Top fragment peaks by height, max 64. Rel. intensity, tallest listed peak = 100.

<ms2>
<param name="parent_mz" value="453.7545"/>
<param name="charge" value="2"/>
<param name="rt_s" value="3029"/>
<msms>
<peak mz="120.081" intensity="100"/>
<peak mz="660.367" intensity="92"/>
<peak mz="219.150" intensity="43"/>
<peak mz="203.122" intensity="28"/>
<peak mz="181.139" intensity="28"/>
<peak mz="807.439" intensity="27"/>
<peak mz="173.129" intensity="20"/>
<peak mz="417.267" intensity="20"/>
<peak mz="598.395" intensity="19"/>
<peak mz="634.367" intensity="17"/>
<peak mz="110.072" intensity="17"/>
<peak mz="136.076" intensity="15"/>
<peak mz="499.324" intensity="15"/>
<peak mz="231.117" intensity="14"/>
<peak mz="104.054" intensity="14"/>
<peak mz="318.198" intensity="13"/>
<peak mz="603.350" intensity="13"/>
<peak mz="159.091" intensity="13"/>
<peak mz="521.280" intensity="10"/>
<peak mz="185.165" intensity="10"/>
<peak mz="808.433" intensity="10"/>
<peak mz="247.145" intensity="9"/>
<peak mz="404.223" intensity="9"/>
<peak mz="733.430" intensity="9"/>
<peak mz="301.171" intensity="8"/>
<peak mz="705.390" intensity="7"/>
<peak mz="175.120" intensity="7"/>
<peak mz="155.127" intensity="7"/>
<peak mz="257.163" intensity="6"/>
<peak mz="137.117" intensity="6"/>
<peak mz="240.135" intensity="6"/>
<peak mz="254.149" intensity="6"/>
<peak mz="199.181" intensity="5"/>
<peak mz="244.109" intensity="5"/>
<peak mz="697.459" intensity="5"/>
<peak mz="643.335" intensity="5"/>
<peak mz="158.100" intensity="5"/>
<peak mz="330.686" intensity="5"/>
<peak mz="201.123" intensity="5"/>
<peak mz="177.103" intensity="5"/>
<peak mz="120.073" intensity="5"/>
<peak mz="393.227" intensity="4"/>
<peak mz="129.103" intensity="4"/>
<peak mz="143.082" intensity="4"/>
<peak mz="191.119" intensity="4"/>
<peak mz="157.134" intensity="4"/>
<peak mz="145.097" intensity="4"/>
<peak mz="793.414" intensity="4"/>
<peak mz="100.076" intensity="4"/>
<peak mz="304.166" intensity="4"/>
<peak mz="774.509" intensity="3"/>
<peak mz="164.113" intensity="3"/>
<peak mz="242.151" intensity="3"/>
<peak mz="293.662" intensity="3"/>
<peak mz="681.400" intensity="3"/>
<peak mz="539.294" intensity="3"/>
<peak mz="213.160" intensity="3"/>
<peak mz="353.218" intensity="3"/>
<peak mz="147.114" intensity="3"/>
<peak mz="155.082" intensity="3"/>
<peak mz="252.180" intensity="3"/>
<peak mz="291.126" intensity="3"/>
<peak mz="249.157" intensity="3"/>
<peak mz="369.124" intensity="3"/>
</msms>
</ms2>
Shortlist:
  VFGWVHR(+6.02), firm
Modified residues: a heavy SILAC label on R7
Formula: C38[13C]6H61N13O8
Calculated mass: 905.4967 Da
Precursor mass error: -2.5 ppm
Intensity explained: 56%
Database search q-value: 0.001
Protein: Asparagine--tRNA ligase, cytoplasmic (NARS1, O43776)
Location: 130-136
Species: Homo sapiens
Precursor neutral mass: 905.494 Da
Residues the ladder does not order: none
Fragment annotation: Imm-F at 120.081 | y5 at 660.367 | a2 at 219.150 | y1 at 181.139 | y6 at 807.439 | y3 at 417.267 | Imm-H at 110.072 | y2 at 318.198 | y4 at 603.350 | Imm-W at 159.091 | b2 at 247.145 | y6^2 at 404.223 | y2-NH3 at 301.171 | int. GW at 244.109 | y5-NH3 at 643.335 | y5^2 at 330.686 | b3 at 304.166 | y1-NH3 at 164.113 | y4-NH3^2 at 293.662

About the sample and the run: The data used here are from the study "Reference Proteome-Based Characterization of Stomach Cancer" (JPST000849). The sample originates from Homo sapiens. Sample details: strain: SNU-1; material: cells; health: stomach cancer; fraction: fraction 7. Enzymatic digestion was performed using trypsin. Tandem mass spectra were obtained on Q Exactive by means of HCD fragmentation.